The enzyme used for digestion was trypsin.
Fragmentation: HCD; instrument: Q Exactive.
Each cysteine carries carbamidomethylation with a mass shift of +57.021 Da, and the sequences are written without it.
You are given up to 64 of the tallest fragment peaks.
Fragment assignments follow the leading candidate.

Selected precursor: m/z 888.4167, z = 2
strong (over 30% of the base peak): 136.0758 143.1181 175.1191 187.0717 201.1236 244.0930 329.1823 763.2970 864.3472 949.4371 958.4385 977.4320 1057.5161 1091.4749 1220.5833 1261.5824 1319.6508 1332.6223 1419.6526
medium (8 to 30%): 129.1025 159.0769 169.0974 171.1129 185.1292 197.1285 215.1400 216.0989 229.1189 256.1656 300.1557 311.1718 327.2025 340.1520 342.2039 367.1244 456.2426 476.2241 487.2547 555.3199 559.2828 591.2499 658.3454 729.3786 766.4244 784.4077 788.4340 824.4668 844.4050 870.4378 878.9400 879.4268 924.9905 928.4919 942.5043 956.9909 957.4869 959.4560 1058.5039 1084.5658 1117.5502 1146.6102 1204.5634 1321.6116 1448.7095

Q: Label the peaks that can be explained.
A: 175.1191 is y1 +R; 476.2241 is y3 +WD; 591.2499 is y4 +D; 763.2970 is y6 +GD; 864.3472 is y7 +T; 977.4320 is y8 +I; 1091.4749 is y9 +N; 1204.5634 is y10 +L; 1261.5824 is y11 +G; 1332.6223 is y12 +A; 1419.6526 is y13 +S; 187.0717 is b2 +GE; 244.0930 is b3 +G; 159.0769 is a2; 216.0989 is a3; 143.1181 is internal GI-28; 171.1129 is internal GI; 197.1285 is internal IT-18; 201.1236 is internal IS; 215.1400 is internal IT; 300.1557 is internal EGI; 311.1718 is internal NIT-18; 329.1823 is internal NIT

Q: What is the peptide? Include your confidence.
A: {"GEGISAGLNITGDDWDR": "confident"}

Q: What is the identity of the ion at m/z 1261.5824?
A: m/z 1261.5824 is labelled y11, which refers to the last 11 residues (GLNITGDDWDR), charge 1+.

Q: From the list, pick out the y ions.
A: y1, y3, y4, y6, y7, y8, y9, y10, y11, y12 and y13.

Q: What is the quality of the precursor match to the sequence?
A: The error is +3.7 ppm relative to the theoretical m/z of 888.4134.